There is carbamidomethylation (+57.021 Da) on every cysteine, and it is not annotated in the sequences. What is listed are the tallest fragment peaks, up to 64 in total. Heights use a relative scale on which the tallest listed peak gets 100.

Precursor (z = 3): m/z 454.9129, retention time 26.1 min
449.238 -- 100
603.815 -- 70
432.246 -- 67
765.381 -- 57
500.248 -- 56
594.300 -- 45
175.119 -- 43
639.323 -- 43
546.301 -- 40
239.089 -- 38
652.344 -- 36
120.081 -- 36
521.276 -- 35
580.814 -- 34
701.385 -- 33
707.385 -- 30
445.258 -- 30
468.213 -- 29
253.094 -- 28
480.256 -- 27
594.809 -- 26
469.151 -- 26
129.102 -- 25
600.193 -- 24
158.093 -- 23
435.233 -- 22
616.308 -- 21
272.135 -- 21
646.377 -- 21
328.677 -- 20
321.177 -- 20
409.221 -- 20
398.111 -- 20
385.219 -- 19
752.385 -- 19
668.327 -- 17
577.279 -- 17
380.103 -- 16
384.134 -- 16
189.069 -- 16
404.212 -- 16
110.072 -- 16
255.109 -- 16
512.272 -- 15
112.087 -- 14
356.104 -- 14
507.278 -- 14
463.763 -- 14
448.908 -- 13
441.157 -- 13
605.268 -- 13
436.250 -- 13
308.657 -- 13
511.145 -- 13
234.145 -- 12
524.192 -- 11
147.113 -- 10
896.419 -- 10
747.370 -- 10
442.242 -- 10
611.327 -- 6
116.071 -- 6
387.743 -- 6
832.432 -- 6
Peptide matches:
1. RDLDRINASFR (prob. 99%)
Mods: none
Calculated monoisotopic mass: 1361.7164 Da
Intensity explained: 51%
Organism: Homo sapiens
Precursor neutral mass: 1361.717 Da
Order taken from the database: none
What each peak is:
- 112.09: immonium R-NH3
- 120.08: immonium F
- 158.09: y1-NH3
- 175.12: y1
- 255.11: b2-NH3
- 272.14: b2
- 328.68: b5²⁺
- 385.22: b3
- 409.22: y3
- 432.25: y7²⁺
- 442.24: b7²⁺
- 448.91: prec-H2O³⁺
- 449.24: prec-NH3³⁺
- 480.26: y4
- 500.25: b4
- 512.27: b9-H2O²⁺
- 521.28: b9²⁺
- 546.30: y9²⁺
- 577.28: y5-NH3
- 594.30: y5
- 594.81: b10²⁺
- 603.82: y10²⁺
- 639.32: b5-NH3
- 707.39: y6

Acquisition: The sample was sourced from Homo sapiens. Protease used: trypsin. The method of fragmentation was HCD.